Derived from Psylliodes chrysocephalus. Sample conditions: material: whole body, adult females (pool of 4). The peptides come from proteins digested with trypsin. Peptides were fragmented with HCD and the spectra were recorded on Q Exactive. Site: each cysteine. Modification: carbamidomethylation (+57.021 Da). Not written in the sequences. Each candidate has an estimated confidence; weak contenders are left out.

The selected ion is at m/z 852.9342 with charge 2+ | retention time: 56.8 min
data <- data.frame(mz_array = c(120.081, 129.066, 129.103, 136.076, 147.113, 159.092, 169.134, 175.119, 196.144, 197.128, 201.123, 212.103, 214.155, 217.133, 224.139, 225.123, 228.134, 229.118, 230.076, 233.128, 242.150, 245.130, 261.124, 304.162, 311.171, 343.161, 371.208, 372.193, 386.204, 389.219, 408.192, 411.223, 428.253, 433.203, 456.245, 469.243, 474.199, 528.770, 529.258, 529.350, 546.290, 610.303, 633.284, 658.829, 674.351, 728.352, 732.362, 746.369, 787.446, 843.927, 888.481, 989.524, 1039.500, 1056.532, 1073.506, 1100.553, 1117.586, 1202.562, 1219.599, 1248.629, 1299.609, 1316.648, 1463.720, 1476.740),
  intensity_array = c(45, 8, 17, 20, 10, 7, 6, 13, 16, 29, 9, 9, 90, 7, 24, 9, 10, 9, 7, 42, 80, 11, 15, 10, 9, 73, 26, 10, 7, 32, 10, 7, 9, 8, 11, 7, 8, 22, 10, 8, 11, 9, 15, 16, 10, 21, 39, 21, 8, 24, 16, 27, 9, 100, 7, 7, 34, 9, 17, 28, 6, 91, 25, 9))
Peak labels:
immonium F	120.081
y1-H2O	129.103
immonium Y	136.076
y1	147.113
int PN	212.103
a2	214.155
int FP-CO	217.133
b2-H2O	224.139
b2-NH3	225.123
int LN	228.134
int ND	230.076
int PY-CO	233.128
b2	242.150
int FP	245.130
int PY	261.124
int PNV	311.171
int LND	343.161
b3-H2O	371.208
b3-NH3	372.193
y3-H2O	386.204
b3	389.219
int FPY	408.192
b4-NH3	469.243
y9^2	528.770
y10^2	610.303
y5	633.284
y11^2	658.829
y6-H2O	728.352
y12^2	732.362
y6	746.369
parent-H2O^2	843.927
y9-NH3	1039.500
y9	1056.532
y10-NH3	1202.562
y10	1219.599
y11	1316.648
y12	1463.720
Top hit: QIFPYPNVLNDEQK
Certainty: confident
Modifications: none | Elemental formula: C78H117N19O24 | Calculated monoisotopic mass: 1703.8519 Da | Precursor mass error: +1.1 ppm | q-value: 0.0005 | Protein match: Very long-chain specific acyl-CoA dehydrogenase, mitochondrial (PSYICH_LOCUS4411, A0A9P0CMP5) | Location: 63-76 | Species: Psylliodes chrysocephalus | Order not fixed by the main ion series: Q1-I2, P6-V8, N10-Q13